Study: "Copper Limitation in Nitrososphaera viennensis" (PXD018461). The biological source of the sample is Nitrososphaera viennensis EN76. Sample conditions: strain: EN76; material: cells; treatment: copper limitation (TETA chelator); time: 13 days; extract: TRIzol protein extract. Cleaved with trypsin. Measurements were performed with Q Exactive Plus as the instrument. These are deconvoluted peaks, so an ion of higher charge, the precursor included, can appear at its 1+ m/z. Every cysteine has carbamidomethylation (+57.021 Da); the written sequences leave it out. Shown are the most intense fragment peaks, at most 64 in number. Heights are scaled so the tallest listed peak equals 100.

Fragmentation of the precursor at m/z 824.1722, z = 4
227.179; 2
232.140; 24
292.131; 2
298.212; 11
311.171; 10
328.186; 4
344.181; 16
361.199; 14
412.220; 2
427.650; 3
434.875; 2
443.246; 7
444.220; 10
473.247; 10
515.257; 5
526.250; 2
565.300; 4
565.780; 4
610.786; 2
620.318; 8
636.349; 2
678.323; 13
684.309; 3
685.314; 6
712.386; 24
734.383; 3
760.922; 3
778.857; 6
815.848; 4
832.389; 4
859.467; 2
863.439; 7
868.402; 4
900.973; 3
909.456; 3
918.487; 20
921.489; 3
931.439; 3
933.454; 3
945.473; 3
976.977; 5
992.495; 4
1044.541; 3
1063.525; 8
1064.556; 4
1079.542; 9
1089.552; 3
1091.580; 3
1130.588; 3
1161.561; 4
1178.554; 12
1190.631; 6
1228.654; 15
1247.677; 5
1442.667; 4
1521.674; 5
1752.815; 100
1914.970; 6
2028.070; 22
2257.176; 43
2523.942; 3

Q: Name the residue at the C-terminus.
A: Arginine, written R.

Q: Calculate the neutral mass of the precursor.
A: 3292.660 Da, i.e. (m/z − 1.00728) × 4.

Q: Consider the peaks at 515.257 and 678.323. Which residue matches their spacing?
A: It works out to 163.066, which fits tyrosine (Y) (residue mass 163.063).

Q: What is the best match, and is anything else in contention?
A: ALLFSKEEPNVLSIPVNTYDAEGKYAPDGR, 0.99

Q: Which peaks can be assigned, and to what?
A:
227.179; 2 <?>
232.140; 24 <y2>
292.131; 2 <?>
298.212; 11 <b3>
311.171; 10 <internal-PNV>
328.186; 4 <?>
344.181; 16 <?>
361.199; 14 <?>
412.220; 2 <internal-PVNT>
427.650; 3 <?>
434.875; 2 <?>
443.246; 7 <?>
444.220; 10 <y4>
473.247; 10 <?>
515.257; 5 <y5>
526.250; 2 <?>
565.300; 4 <b10++>
565.780; 4 <?>
610.786; 2 <?>
620.318; 8 <?>
636.349; 2 <?>
678.323; 13 <y6>
684.309; 3 <?>
685.314; 6 <?>
712.386; 24 <?>
734.383; 3 <?>
760.922; 3 <?>
778.857; 6 <y14++>
815.848; 4 <?>
832.389; 4 <?>
859.467; 2 <?>
863.439; 7 <y8>
868.402; 4 <y16-NH3++>
900.973; 3 <?>
909.456; 3 <?>
918.487; 20 <b8>
921.489; 3 <?>
931.439; 3 <?>
933.454; 3 <y17++>
945.473; 3 <?>
976.977; 5 <y18++>
992.495; 4 <y9>
1044.541; 3 <?>
1063.525; 8 <y10>
1064.556; 4 <?>
1079.542; 9 <?>
1089.552; 3 <?>
1091.580; 3 <?>
1130.588; 3 <?>
1161.561; 4 <?>
1178.554; 12 <y11>
1190.631; 6 <?>
1228.654; 15 <b11>
1247.677; 5 <?>
1442.667; 4 <y13>
1521.674; 5 <?>
1752.815; 100 <y16>
1914.970; 6 <?>
2028.070; 22 <?>
2257.176; 43 <?>
2523.942; 3 <?>

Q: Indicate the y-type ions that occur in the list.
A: y2, y4, y5, y6, y8, y9, y10, y11, y13, y14, y16, y17 and y18.

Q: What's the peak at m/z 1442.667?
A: What appears at m/z 1442.667 is y13, namely the last 13 residues (TYDAEGKYAPDGR), charge 1+.

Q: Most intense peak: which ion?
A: Peak m/z 1752.815 -> y16: the last 16 residues (PVNTYDAEGKYAPDGR), charge 1+.